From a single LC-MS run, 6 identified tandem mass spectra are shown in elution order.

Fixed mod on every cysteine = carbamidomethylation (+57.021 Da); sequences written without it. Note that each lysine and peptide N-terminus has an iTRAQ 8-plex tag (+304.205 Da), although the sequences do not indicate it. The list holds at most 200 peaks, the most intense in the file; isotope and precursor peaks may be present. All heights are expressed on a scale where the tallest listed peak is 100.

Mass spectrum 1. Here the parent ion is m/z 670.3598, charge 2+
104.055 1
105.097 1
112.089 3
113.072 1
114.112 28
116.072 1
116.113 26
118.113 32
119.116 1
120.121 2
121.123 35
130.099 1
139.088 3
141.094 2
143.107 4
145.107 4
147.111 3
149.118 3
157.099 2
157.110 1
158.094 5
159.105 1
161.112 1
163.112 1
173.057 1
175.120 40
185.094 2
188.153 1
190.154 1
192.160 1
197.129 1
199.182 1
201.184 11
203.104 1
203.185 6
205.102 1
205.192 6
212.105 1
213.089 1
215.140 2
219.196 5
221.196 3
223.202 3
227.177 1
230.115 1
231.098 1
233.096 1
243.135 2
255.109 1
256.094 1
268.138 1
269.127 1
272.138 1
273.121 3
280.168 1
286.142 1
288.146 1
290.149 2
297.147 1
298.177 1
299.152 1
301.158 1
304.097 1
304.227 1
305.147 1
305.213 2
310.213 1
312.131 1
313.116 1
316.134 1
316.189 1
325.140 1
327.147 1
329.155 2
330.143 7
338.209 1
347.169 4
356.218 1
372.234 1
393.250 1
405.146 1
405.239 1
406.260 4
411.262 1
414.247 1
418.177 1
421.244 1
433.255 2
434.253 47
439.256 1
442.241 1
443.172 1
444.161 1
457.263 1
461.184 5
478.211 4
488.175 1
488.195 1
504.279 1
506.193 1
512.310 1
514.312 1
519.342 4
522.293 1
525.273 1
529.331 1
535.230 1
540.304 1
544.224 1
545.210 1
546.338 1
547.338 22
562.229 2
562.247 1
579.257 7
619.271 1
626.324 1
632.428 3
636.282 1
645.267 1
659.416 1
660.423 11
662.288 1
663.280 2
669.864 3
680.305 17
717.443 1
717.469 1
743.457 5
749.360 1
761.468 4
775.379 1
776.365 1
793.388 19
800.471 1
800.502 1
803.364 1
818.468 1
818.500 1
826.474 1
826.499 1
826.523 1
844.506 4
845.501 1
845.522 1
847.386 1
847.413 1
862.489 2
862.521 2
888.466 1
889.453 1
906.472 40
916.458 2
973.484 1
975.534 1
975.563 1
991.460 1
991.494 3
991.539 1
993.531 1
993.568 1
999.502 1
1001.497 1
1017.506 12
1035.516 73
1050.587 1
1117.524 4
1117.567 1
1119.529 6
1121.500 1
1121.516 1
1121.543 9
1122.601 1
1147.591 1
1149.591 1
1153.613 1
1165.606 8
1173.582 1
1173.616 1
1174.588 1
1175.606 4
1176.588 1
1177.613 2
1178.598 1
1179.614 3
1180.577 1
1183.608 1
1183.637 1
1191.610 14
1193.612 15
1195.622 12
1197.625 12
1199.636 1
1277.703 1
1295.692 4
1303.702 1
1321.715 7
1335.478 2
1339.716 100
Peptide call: ELLTTMGDR
Est. probability: 0.99
Modifications: only the fixed ones; Monoisotopic mass: 1338.7120 Da; Mass error: -5.2 ppm; Bonds covered: 8 of 8; Order not shown by the fragments: none
Interpreted peaks:
ion	m/z
immonium M	104.055
immonium R-NH3	112.089
reporter ion	114.112
reporter ion	116.113
reporter ion	118.113
reporter ion	119.116
reporter ion	120.121
y1-H2O	157.110
y1-NH3	158.094
GD internal	173.057
y1	175.120
TT-H2O internal	185.094
LT-H2O internal	197.129
LL-CO internal	199.182
TT internal	203.104
TM-CO internal	205.102
LT internal	215.140
LL internal	227.177
y4-NH3++	231.098
TM internal	233.096
y2-H2O	272.138
y2-NH3	273.121
y2	290.149
LTT-H2O internal	298.177
MGD internal	304.097
intact tag	305.213
LTT internal	316.189
y3-H2O	329.155
y3-NH3	330.143
y3	347.169
TMGD internal	405.146
a1	406.260
b1	434.253
y4-NH3	461.184
y4	478.211
a2	519.342
b2-H2O	529.331
b2	547.338
y5-NH3	562.229
y5	579.257
a3	632.428
b3	660.423
y6-H2O	662.288
y6-NH3	663.280
y6	680.305
b4-H2O	743.457
b4	761.468
y7-H2O	775.379
y7-NH3	776.365
y7	793.388
b5-H2O	844.506
b5	862.521
y8-H2O	888.466
y8-NH3	889.453
y8	906.472
b6-H2O	975.563
b6	993.568
b7	1050.587
b8-H2O	1147.591
b8	1165.606
precursor	1339.716

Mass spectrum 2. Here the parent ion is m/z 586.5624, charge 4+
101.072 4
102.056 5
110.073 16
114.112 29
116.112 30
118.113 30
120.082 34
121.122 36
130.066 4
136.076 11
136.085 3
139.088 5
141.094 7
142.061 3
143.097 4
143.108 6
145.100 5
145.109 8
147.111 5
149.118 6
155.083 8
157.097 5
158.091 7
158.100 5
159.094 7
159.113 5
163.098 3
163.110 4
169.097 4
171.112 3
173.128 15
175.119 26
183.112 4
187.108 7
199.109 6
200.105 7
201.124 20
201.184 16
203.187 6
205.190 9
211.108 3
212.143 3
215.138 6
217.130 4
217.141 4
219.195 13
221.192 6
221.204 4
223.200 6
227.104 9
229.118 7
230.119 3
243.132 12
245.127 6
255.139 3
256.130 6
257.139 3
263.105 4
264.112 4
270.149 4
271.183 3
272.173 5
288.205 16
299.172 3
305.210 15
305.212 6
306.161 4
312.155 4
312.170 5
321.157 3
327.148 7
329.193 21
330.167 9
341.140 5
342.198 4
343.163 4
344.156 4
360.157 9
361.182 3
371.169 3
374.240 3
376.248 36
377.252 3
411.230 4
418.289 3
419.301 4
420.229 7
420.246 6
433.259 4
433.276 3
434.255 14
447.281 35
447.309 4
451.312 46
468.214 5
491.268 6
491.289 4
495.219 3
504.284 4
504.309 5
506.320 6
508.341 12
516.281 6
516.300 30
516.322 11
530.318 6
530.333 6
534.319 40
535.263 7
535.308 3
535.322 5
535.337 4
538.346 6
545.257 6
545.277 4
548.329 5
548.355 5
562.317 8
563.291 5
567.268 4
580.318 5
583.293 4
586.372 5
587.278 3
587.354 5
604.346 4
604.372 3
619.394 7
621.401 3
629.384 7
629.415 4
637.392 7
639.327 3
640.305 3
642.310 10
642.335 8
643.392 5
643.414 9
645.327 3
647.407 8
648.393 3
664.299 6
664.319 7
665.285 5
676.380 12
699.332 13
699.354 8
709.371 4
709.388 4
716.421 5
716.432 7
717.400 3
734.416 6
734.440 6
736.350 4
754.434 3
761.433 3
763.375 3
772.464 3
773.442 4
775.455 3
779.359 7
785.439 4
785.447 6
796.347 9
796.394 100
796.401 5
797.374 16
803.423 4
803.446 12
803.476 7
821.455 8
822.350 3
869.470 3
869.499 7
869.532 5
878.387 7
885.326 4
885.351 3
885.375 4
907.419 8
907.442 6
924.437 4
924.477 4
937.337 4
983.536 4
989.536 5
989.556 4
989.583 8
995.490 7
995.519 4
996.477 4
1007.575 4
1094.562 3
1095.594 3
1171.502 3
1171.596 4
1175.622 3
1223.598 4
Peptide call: AASISSVSLEVAQPGPSEGPR
Est. probability: 0.99
Modifications: only the fixed ones; Monoisotopic mass: 2342.2385 Da; Mass error: -7.7 ppm; Bonds covered: 18 of 20; Order not shown by the fragments: V7-S8, S17-E18
Interpreted peaks:
ion	m/z
immonium Q	101.072
immonium E	102.056
reporter ion	114.112
reporter ion	116.112
reporter ion	118.113
reporter ion	121.122
y1-NH3	158.091
y1	175.119
y2	272.173
VAQ internal	299.172
intact tag	305.212
SLE-H2O internal	312.155
y3-NH3	312.170
y3	329.193
SLE internal	330.167
b1	376.248
b1 13C	377.252
b2	447.281
a3	506.320
b3-H2O	516.300
b3	534.319
b3 13C	535.322
y5	545.257
b4-H2O	629.384
y6	642.310
b4	647.407
y7	699.332
b5-H2O	716.432
b5	734.440
y8-NH3	779.359
y8	796.394
y16-H2O++	796.401
b6-H2O	803.446
b6	821.455
y9-NH3	907.419
y9	924.437
b8-H2O	989.556
y10	995.490
b8	1007.575
y11	1094.562
y12	1223.598

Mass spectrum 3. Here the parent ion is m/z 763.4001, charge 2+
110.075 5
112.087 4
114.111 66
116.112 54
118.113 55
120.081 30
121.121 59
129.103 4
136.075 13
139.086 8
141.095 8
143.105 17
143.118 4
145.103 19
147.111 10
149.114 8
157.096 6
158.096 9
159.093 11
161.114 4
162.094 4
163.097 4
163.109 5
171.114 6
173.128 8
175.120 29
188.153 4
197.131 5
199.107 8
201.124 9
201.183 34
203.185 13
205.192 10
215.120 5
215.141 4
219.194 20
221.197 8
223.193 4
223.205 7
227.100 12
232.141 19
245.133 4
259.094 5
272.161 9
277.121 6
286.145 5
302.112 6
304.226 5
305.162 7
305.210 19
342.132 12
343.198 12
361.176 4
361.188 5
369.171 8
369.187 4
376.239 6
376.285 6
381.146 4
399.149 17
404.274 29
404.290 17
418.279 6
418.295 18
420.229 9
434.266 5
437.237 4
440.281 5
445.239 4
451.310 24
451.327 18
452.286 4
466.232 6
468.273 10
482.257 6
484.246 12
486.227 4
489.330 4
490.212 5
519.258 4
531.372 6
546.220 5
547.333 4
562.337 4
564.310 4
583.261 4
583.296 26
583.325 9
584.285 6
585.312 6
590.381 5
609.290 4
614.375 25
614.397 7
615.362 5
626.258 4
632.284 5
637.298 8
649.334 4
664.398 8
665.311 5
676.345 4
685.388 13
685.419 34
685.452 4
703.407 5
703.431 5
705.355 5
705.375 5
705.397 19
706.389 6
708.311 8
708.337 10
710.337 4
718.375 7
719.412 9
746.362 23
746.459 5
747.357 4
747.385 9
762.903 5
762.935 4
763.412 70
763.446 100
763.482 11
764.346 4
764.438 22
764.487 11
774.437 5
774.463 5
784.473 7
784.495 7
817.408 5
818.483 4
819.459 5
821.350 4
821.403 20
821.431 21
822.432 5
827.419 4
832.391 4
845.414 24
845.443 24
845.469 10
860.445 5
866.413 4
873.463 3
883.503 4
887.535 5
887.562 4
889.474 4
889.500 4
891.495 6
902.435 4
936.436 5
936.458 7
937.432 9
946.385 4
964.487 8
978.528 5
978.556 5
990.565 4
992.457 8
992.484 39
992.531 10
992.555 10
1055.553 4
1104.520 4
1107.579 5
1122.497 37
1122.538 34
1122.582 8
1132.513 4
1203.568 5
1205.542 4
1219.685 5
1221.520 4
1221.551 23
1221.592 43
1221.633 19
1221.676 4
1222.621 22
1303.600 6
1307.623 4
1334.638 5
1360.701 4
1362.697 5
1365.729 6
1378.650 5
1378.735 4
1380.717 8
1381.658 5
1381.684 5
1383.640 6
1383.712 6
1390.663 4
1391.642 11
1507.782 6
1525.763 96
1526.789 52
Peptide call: VWDIAFEEGR
Est. probability: 0.90
Modifications: only the fixed ones; Monoisotopic mass: 1524.7879 Da; Mass error: -1.5 ppm; Bonds covered: 8 of 9; Order not shown by the fragments: F6-E7
Interpreted peaks:
ion	m/z
immonium R-NH3	112.087
reporter ion	114.111
reporter ion	116.112
reporter ion	118.113
reporter ion	121.121
y1-NH3	158.096
immonium W	159.093
y1	175.120
y2	232.141
y3	361.188
a1	376.285
b1	404.274
y5	637.298
b3	705.397
y6	708.337
b4	818.483
y7	821.403
b5	889.500
y8	936.458
y9-H2O	1104.520
y9	1122.538

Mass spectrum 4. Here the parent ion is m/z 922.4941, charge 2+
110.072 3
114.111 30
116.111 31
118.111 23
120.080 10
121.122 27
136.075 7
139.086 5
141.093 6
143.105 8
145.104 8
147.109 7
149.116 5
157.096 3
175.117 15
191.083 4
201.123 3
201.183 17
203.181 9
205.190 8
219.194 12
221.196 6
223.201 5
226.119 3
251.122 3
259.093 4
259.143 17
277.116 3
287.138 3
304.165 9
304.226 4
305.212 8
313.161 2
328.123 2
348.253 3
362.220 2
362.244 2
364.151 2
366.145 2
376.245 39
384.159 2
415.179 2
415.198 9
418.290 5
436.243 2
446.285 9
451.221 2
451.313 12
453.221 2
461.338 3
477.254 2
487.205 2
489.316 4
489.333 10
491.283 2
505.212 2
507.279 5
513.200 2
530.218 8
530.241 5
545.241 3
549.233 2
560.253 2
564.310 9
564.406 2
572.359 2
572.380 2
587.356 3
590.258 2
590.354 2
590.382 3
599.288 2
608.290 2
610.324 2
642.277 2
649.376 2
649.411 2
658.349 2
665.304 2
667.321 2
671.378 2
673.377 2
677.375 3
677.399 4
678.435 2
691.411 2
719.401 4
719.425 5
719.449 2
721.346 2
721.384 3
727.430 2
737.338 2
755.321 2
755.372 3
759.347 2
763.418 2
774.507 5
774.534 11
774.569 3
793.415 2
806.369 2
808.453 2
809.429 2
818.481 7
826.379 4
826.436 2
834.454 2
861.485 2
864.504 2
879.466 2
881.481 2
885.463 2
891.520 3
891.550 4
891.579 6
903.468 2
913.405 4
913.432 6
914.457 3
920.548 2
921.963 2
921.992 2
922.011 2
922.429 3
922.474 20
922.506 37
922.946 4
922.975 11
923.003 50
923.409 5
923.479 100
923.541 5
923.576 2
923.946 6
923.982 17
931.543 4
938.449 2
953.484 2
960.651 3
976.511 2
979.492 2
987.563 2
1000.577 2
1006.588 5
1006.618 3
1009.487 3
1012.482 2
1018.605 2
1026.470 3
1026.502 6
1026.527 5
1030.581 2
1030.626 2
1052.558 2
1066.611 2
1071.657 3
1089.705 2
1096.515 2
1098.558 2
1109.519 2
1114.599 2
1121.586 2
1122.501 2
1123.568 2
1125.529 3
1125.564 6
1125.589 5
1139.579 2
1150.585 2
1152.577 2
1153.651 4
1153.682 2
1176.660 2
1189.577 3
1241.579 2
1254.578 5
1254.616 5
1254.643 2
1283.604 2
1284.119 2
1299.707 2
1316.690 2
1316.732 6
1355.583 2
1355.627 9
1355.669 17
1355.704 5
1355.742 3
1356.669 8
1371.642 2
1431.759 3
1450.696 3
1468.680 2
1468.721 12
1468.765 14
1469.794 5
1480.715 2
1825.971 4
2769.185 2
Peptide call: AITEVLSASQSFMR
Est. probability: 0.99
Modifications: only the fixed ones; Monoisotopic mass: 1842.9816 Da; Mass error: -4.3 ppm; Bonds covered: 10 of 13; Order not shown by the fragments: A8-S9, Q10-S11, F12-M13
Interpreted peaks:
ion	m/z
reporter ion	114.111
reporter ion	116.111
reporter ion	118.111
reporter ion	121.122
y1	175.117
intact tag	305.212
a1	348.253
SFM internal	366.145
b1	376.245
y3	453.221
a2	461.338
b2	489.333
b3-H2O	572.380
b3	590.382
b4	719.425
y6-H2O	737.338
b5	818.481
y7	826.379
y8	913.432
y9-NH3	1009.487
b7	1018.605
y9	1026.502
y10	1125.564
b9	1176.660
y11	1254.616
y12	1355.669
y12 13C	1356.669
y13	1468.765

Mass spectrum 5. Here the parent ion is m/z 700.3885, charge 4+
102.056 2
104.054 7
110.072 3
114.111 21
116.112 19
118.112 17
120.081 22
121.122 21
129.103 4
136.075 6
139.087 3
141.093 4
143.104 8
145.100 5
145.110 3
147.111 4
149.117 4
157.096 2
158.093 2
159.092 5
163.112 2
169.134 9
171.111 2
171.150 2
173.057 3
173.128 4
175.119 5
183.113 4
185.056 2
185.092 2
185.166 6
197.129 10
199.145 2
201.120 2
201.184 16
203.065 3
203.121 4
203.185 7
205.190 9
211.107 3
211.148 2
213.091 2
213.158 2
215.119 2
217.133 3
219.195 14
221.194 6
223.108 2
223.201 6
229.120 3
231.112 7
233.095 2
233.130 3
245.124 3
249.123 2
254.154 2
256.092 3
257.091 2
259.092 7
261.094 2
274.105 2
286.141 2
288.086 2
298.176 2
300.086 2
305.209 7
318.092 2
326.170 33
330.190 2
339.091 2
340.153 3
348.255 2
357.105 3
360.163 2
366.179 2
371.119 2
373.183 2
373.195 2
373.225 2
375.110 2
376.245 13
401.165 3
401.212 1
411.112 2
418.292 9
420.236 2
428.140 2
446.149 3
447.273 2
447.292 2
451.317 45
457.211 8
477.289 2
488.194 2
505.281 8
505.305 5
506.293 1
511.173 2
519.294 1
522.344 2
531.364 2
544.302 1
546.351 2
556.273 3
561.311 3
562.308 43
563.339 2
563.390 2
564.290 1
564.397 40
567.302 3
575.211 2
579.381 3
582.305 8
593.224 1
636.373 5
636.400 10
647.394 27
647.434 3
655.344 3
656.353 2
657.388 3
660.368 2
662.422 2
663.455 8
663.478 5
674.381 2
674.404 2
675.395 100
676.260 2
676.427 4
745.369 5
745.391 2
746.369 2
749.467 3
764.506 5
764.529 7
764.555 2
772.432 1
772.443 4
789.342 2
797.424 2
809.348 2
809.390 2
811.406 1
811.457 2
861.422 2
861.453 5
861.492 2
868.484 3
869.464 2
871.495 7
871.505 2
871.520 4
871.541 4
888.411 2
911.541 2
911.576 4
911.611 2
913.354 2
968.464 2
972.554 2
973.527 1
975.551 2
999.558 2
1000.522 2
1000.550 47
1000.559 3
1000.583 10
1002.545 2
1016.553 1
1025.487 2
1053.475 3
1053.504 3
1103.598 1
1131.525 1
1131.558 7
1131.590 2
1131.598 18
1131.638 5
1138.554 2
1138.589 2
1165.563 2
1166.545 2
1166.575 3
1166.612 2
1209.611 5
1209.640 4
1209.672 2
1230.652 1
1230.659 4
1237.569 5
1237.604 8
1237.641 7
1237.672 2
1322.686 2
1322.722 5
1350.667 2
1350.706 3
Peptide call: AEGIPVEMVVIGDDSAFTVLK
Est. probability: 0.99
Modifications: only the fixed ones; Monoisotopic mass: 2797.5397 Da; Mass error: -5.3 ppm; Bonds covered: 14 of 20; Order not shown by the fragments: V10-A16
Interpreted peaks:
ion	m/z
immonium E	102.056
immonium M	104.054
reporter ion	114.111
reporter ion	116.112
reporter ion	118.112
reporter ion	121.122
IGD internal	286.141
intact tag	305.209
DDS internal	318.092
PVE internal	326.170
a1	348.255
GDDS internal	375.110
b1	376.245
IGDD internal	401.165
y5-H2O++	447.292
y1	451.317
PVEM internal	457.211
a2	477.289
b2	505.281
b3-H2O	544.302
PVEMV internal	556.273
b3	562.308
y2	564.397
PVEMVV internal	655.344
PVEMVV internal 13C	656.353
b4-H2O	657.388
y3	663.478
b4	675.395
y4	764.529
b5	772.443
b6	871.520
y5	911.576
b7	1000.559
a8	1103.598
b8	1131.598
b9	1230.659

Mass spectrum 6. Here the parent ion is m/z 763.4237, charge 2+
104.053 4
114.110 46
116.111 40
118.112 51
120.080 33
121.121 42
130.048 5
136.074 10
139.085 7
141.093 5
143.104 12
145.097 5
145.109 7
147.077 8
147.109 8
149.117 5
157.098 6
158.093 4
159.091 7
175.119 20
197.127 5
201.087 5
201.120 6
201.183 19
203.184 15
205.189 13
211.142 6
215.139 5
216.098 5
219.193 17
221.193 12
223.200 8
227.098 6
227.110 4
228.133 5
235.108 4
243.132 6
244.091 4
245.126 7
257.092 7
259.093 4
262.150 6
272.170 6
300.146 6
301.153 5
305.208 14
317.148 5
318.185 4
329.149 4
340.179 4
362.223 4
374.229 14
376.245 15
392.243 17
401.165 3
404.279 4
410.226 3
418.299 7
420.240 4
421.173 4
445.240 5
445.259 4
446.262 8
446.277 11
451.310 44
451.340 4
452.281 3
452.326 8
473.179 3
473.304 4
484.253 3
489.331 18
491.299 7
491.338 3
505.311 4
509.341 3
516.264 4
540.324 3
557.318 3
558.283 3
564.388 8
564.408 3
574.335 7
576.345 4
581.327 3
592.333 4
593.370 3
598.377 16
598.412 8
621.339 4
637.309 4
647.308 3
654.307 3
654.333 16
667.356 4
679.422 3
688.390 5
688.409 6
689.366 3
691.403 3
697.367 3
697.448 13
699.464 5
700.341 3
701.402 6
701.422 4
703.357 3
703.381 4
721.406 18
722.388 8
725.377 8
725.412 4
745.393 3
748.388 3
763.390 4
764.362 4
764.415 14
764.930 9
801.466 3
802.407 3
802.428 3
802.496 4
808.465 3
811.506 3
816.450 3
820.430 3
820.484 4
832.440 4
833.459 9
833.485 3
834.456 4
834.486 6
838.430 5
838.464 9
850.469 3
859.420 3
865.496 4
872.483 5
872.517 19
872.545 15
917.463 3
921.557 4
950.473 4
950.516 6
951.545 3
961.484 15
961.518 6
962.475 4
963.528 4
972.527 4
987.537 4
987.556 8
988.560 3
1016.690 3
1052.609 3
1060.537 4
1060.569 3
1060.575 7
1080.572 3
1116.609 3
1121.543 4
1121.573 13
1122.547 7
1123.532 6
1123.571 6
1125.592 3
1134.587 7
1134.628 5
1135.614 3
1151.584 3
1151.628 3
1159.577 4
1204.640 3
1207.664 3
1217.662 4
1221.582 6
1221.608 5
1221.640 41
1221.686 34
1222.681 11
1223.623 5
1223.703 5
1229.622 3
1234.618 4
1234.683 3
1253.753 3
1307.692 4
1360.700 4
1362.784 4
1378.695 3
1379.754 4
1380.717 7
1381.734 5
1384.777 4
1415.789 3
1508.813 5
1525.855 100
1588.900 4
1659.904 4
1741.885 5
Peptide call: SFDAILEALSR
Est. probability: 0.90
Modifications: only the fixed ones; Monoisotopic mass: 1524.8455 Da; Mass error: -8.3 ppm; Bonds covered: 10 of 10; Order not shown by the fragments: none
Interpreted peaks:
ion	m/z
reporter ion	114.110
reporter ion	116.111
reporter ion	118.112
reporter ion	121.121
y1-NH3	158.093
y1	175.119
y2-NH3	245.126
y2	262.150
b1	392.243
y4	446.277
y5-NH3	558.283
b3	654.333
y6	688.390
b4	725.377
y7	801.466
b5	838.464
y8	872.517
b6	951.545
y9	987.556
y9 13C	988.560
b7	1080.572
y10-H2O	1116.609
y10	1134.628
b8	1151.628
precursor	1525.855

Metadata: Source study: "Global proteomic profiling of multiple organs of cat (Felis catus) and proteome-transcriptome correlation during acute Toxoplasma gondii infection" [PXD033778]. The sample originates from Felis catus. The sample: time: 7 days post-infection. Digestion of the proteins employed trypsin. Spectrometer: TripleTOF 5600.